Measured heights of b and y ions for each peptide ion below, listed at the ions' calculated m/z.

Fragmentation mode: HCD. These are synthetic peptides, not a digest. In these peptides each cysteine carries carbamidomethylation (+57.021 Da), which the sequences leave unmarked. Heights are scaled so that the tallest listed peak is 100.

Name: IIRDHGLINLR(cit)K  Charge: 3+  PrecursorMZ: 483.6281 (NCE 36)
147.113 46 y1
227.175 5 b2
318.185 30 b5²⁺
346.696 100 b6²⁺
383.277 4 b3
403.238 79 b7²⁺
417.282 1 y3
459.780 36 b8²⁺
498.303 21 b4
516.801 74 b9²⁺
531.325 8 y4
573.343 11 b10²⁺
635.362 15 b5
644.409 6 y5
692.384 44 b6
805.468 32 b7
918.552 7 b8
1032.595 12 b9

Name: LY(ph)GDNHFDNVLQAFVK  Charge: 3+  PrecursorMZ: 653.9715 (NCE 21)
147.113 15 y1
246.181 6 y2
357.121 53 b2
390.639 45 b6²⁺
464.173 58 b7²⁺
464.287 12 y4
521.687 46 b8²⁺
529.169 32 b4
578.708 41 b9²⁺
592.345 34 y5
628.243 100 b10²⁺
684.785 13 b11²⁺
705.429 78 y6
716.373 56 y12²⁺
748.814 15 b12²⁺
780.271 13 b6
784.332 31 b13²⁺
802.397 93 y14²⁺
804.498 9 y7
857.867 17 b14²⁺
907.401 6 b15²⁺
918.541 16 y8
923.912 55 y15²⁺
1033.568 35 y9
1180.636 10 y10

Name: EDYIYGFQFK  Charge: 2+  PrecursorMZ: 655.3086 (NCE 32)
147.113 5 y1
245.077 45 b2
294.181 19 y2
395.200 1 y6²⁺
408.140 33 b3
422.240 9 y3
521.224 3 b4
569.308 8 y4
626.330 53 y5
789.393 100 y6
902.477 22 y7
1065.540 8 y8
1180.567 2 y9

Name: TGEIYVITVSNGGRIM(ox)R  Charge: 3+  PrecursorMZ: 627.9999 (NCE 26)
159.076 14 b2
288.119 42 b3
401.203 12 b4
453.732 3 y8²⁺
503.267 5 y9²⁺
553.790 21 y10²⁺
564.266 5 b5
610.332 46 y11²⁺
659.867 48 y12²⁺
663.335 5 b6
741.398 100 y13²⁺
776.419 1 b7
797.940 36 y14²⁺
862.462 11 y15²⁺
890.972 9 y16²⁺

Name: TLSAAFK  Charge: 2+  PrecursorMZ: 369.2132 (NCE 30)
147.113 21 y1
215.139 18 b2
294.181 36 y2
365.218 18 y3
436.255 9 y4
523.287 100 y5
636.372 11 y6